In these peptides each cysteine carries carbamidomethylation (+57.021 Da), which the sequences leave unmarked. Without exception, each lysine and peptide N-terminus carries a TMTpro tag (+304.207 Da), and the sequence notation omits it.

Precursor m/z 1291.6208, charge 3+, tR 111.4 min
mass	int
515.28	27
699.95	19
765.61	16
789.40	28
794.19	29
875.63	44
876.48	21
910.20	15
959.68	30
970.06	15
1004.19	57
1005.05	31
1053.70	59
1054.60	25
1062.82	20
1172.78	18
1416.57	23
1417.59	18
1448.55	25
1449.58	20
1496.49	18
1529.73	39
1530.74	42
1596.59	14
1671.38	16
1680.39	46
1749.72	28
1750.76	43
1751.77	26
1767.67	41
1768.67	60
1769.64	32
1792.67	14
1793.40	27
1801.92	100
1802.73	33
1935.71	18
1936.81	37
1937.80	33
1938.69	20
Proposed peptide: TAQAIFDDSYLGYSVAVGDFN(deam)GDGIDDFVSGVPR
Reliability: leaning, 75%
Precursor neutral mass: 3871.841 Da
Ion assignments:
515.28	y5
1448.55	y14
1767.67	y17 +GDF
1062.82	y21^2
1172.78	y23^2 +GY
789.40	b5
1416.57	b10
1529.73	b11 +L
1053.70	b17^2
1749.72	b13 or y17-18
1417.59	b10 M+1
1449.58	y14 M+1
1530.74	b11 M+1

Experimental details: Sample species: Homo sapiens. Sample conditions: material: retina (macular punch inferior to fovea); mixed in multiplex: post-mortem interval 12 h and 18 h, 7 donors; fraction: high pH fraction 24% acetonitrile. For digestion, trypsin was used. Instrument: Orbitrap Eclipse, CID. The fragment scans are low resolution (about ±0.5 m/z).